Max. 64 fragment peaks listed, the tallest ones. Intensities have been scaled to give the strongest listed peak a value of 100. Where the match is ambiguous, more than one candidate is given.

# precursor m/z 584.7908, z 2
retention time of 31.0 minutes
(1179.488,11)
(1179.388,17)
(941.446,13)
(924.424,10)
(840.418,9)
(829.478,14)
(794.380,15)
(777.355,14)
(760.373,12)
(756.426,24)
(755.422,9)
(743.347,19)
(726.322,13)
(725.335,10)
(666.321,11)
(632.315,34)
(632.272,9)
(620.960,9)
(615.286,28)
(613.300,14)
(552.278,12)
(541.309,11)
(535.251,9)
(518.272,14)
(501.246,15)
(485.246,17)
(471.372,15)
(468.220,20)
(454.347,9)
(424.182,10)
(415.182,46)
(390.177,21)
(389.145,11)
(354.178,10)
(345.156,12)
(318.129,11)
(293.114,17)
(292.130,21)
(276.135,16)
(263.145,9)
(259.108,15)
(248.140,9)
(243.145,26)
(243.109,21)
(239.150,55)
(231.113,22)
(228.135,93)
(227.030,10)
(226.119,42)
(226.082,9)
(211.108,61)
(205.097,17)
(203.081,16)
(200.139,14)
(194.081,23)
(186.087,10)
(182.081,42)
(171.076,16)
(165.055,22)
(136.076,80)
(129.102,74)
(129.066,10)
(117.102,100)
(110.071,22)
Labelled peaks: 228.14 -> b2; 136.08 -> Y immonium; 211.11 -> b2-NH3; 182.08 -> y1; 390.18 -> FGAN internal; 292.13 -> y2-H2O; 243.11 -> GAN internal; 293.11 -> y2-NH3; 485.25 -> b5-H2O; 276.14 -> FGA internal; 794.38 -> y7; 777.36 -> y7-NH3; 200.14 -> a2; 941.45 -> y8; 552.28 -> y4; 666.32 -> y5; 424.18 -> y3; 924.42 -> y8-NH3; 535.25 -> y9++
Matches:
1) VQFGANKNQY: 99%
Modifications: none
Elemental formula: C52H77N15O16
Calculated mass: 1167.5673 Da
Precursor error: -0.2 ppm
Share of listed intensity explained: 35%
Bonds covered: 7 of 9
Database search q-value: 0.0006
Taxon: Homo sapiens
Order not fixed by the main ion series: G4-A5, N8-Q9

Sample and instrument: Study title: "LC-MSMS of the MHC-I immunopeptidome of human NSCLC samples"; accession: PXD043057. Sample species: Homo sapiens. Sample conditions: material: lung tumor tissue; clinical group: non-small cell lung carcinoma; extract: MHC class I immunoprecipitation (W6/32), eluted peptides. Protease: none. Mass spectrometer used: orbitrap.